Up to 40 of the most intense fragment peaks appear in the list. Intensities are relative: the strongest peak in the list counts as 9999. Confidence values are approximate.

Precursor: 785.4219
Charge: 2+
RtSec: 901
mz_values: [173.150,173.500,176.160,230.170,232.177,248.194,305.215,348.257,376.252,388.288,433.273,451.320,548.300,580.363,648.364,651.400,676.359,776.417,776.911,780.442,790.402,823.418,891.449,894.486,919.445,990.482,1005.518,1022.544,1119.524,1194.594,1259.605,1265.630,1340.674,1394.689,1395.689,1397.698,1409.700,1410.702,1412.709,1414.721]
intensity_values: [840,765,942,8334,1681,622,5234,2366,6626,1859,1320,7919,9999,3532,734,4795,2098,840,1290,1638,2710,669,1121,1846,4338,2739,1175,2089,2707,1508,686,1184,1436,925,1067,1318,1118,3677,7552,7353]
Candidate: [TMTpro]-AGDQNEAEK[TMTpro] - very high
Elemental formula: C53[13C]14H110N14[15N]4O24; Precursor error: +0.1 ppm; Matched intensity: 62%; Cleavages seen: 8 of 8; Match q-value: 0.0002; From protein: Na(+)/H(+) exchange regulatory cofactor NHE-RF1 (Nherf1, Q9JJ19); Protein's organism: Rattus norvegicus; Neutral mass: 1568.829 Da; Order taken from the database: none
Explained peaks:
mz,ion
305.215,whole tag
348.257,a1+
376.252,b1+
433.273,b2+
451.320,y1+
548.300,b3+
580.363,y2+
648.364,a4+
651.400,y3+
676.359,b4+
776.417,precursor-H2O++
776.911,precursor-NH3++
780.442,y4+
790.402,b5+
891.449,a6+
894.486,y5+
919.445,b6+
990.482,b7+
1005.518,y6-NH3+
1022.544,y6+
1119.524,b8+
1194.594,y8+

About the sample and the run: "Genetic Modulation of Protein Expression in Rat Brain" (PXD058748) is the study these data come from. The material is from Rattus norvegicus. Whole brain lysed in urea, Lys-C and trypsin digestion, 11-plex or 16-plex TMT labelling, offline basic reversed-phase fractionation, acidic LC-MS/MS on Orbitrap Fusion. Conditions of this sample: material: whole brain. The digestion used trypsin. For these measurements the instrument was Orbitrap Fusion and fragmentation was done by HCD.